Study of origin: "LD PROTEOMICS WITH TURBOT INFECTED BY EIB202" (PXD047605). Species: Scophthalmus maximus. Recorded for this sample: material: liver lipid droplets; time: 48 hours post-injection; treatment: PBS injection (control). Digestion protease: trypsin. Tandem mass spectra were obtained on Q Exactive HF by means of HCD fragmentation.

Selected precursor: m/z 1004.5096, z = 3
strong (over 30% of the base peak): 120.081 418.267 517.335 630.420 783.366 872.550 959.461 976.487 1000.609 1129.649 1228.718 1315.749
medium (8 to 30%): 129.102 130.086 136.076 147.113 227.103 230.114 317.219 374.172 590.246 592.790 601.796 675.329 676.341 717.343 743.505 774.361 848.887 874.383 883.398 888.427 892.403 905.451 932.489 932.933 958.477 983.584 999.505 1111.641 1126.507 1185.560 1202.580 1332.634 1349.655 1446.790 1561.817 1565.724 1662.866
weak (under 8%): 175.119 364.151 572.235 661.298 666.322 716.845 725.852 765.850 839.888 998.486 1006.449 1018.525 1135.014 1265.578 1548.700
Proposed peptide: QTAPIH(+57.02)AEAPEFTDMSVEQEILVTGIK - low, 60%; alternatively QTAPIHAE(+57.02)APEFTDMSVEQEILVTGIK - very low, 10%
Neutral mass: 3010.507 Da
Peak annotations for the first candidate: {"120.081": "imm. F", "129.102": "y1-H2O", "130.086": "y1-NH3", "147.113": "y1", "227.103": "internal PE", "230.114": "b2", "317.219": "y3", "364.151": "internal FTD", "374.172": "internal PEF", "418.267": "y4", "517.335": "y5", "590.246": "internal PEFTD", "592.790": "b11-H2O^2", "601.796": "b11^2", "630.420": "y6", "666.322": "b12-H2O^2", "675.329": "b12^2", "676.341": "internal PIH(+57.02)AEA", "716.845": "b13-H2O^2", "717.343": "b13-NH3^2", "725.852": "b13^2", "743.505": "y7", "774.361": "b14-H2O^2", "783.366": "b14^2", "839.888": "b15-H2O^2", "848.887": "b15^2", "872.550": "y8", "883.398": "b16-H2O^2", "888.427": "b8-NH3", "892.403": "b16^2", "905.451": "b8", "932.933": "b17-H2O^2", "958.477": "b9-H2O", "959.461": "b9-NH3", "976.487": "b9", "983.584": "y9-NH3", "1000.609": "y9", "1018.525": "y18^2", "1111.641": "y10-H2O", "1126.507": "b20-NH3^2", "1129.649": "y10", "1135.014": "b20^2", "1185.560": "b11-NH3", "1202.580": "b11", "1228.718": "y11", "1315.749": "y12", "1332.634": "b12-NH3", "1349.655": "b12", "1446.790": "y13", "1548.700": "b14-NH3", "1561.817": "y14", "1565.724": "b14", "1662.866": "y15"}